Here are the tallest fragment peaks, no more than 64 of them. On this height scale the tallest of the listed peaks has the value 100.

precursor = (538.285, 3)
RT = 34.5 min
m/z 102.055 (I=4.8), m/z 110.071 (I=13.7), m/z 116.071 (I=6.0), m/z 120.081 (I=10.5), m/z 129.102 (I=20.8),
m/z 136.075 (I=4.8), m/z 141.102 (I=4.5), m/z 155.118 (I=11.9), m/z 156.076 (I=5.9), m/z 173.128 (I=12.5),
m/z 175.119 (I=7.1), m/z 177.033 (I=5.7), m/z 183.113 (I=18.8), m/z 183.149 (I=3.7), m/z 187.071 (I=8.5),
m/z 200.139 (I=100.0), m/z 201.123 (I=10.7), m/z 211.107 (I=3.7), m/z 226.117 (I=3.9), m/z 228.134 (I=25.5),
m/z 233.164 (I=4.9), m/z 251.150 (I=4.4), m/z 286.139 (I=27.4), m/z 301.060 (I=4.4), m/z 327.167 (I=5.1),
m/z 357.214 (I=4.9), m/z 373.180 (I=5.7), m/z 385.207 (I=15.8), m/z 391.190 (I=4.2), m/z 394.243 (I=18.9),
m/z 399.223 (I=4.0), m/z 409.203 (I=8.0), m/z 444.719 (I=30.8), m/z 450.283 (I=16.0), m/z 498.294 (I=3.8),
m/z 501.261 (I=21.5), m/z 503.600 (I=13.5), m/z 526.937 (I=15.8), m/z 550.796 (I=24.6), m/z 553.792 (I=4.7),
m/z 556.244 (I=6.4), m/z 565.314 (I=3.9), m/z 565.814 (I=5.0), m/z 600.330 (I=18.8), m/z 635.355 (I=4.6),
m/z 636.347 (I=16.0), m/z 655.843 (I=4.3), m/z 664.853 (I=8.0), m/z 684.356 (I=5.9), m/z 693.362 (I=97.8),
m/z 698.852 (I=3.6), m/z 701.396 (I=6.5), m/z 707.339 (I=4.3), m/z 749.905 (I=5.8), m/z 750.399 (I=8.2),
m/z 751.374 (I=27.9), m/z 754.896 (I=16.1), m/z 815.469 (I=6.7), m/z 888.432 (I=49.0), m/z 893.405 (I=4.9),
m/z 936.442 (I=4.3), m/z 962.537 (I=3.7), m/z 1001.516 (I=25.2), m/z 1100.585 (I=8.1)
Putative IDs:
1) NLGEVVIHDADKFR, 99%
Formula: C71H113N21O22 | Intensity explained: 68% | From protein: Proteoglycan 4-like (LOC103524980, A0A3Q0INY9) | Order not fixed by the main ion series: K12-F13
Annotated peaks:
- 102.055: Imm-E
- 110.071: Imm-H
- 120.081: Imm-F
- 175.119: y1
- 187.071: int(GE)
- 200.139: a2
- 211.107: b2-NH3
- 228.134: b2
- 251.150: int(IH)
- 286.139: int(GEV)
- 385.207: int(GEVV)
- 399.223: int(LGEV)
- 444.719: y7++
- 450.283: y3
- 501.261: y8++
- 550.796: y9++
- 565.314: y4
- 600.330: y10++
- 636.347: y5
- 655.843: y11-H2O++
- 664.853: y11++
- 684.356: y12-H2O++
- 693.362: y12++
- 749.905: y13++
- 751.374: y6
- 888.432: y7
- 1001.516: y8
- 1100.585: y9

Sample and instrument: Species: Diaphorina citri. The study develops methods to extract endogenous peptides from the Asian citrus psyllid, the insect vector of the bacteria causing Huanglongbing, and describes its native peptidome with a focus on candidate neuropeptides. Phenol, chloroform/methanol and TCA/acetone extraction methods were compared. No digest: the peptides were measured without adding a protease. Which instrument? Orbitrap Fusion Lumos.